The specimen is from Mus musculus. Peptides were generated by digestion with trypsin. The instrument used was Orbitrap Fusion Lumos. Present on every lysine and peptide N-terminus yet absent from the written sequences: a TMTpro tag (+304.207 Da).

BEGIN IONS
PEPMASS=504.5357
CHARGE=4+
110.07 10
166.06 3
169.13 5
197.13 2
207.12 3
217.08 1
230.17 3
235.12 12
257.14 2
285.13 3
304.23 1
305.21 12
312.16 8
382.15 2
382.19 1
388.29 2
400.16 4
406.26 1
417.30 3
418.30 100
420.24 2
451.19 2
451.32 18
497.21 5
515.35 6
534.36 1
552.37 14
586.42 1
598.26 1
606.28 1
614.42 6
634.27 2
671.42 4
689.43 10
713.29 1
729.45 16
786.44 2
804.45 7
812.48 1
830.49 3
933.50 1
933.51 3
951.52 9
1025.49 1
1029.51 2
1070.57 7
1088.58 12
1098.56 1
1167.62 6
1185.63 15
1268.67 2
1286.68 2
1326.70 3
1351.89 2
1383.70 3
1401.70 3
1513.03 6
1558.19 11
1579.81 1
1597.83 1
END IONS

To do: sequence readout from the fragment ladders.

With a charge of 4+, the precursor at m/z 504.5357 amounts to 2014.114 Da as a neutral molecule.

y ladder from the C-terminus, baseline water + proton = 19.018:
y1 451.32: +432.30 = K(+304.21)
y2 552.37: +101.05 = T
y3 689.43: +137.06 = H
y4 804.45: +115.02 = possibly D
y5 951.52: +147.07 = F
y6 1088.58: +137.06 = H
y7 1185.63: +97.05 = P
y8 1286.68: +101.05 = T
y9 1401.70: +115.02 = D
y11 1597.83: +196.13 = possibly P + V (order not shown)
How far from the last y ion to MH+? 417.29 = L/I with the terminal +304.21

b ions in order from the N-terminus, measured from a proton (1.007):
b1 418.30: +417.29 = L/I with the terminal +304.21
b2 515.35: +97.05 = P
b3 614.42: +99.07 = V
b4 729.45: +115.03 = D
b5 830.49: +101.04 = T
b(n) 1326.70: +496.21 = an unassigned stretch
From the last b ion to the whole peptide (MH+, less water): 670.41 = an unassigned stretch

That gives LPVDTPHF{115.02}HTK; these steps do not settle the rest. Each L may be isoleucine.

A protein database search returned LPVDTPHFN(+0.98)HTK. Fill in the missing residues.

- N(+0.98): calculated 115.027, observed 115.02
Its calculated mass is 2014.113 Da, and the precursor gives 2014.114.

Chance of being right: 99%
Fragment assignments: 110.07 [imm. H] | 169.13 [int PV-CO] | 197.13 [int PV] | 207.12 [int PH-CO] | 217.08 [int DT] | 235.12 [int PH] | 257.14 [int HF-CO] | 285.13 [int HF] | 305.21 [cleaved tag] | 312.16 [int PVD] | 382.19 [int PHF] | 400.16 [int HFN(+0.98)] | 418.30 [b_1] | 451.19 [int DTPH] | 451.32 [y_1] | 497.21 [int PHFN(+0.98)] | 515.35 [b_2] | 534.36 [y_2-H2O] | 552.37 [y_2] | 586.42 [a_3] | 614.42 [b_3] | 634.27 [int PHFN(+0.98)H] | 671.42 [y_3-H2O] | 689.43 [y_3] | 729.45 [b_4] | 786.44 [y_4-H2O] | 804.45 [y_4] | 812.48 [b_5-H2O] | 830.49 [b_5] | 933.51 [y_5-H2O] | 951.52 [y_5] | 1070.57 [y_6-H2O] | 1088.58 [y_6] | 1167.62 [y_7-H2O] | 1185.63 [y_7] | 1268.67 [y_8-H2O] | 1286.68 [y_8] | 1326.70 [b_9] | 1383.70 [y_9-H2O] | 1401.70 [y_9] | 1579.81 [y_11-H2O] | 1597.83 [y_11]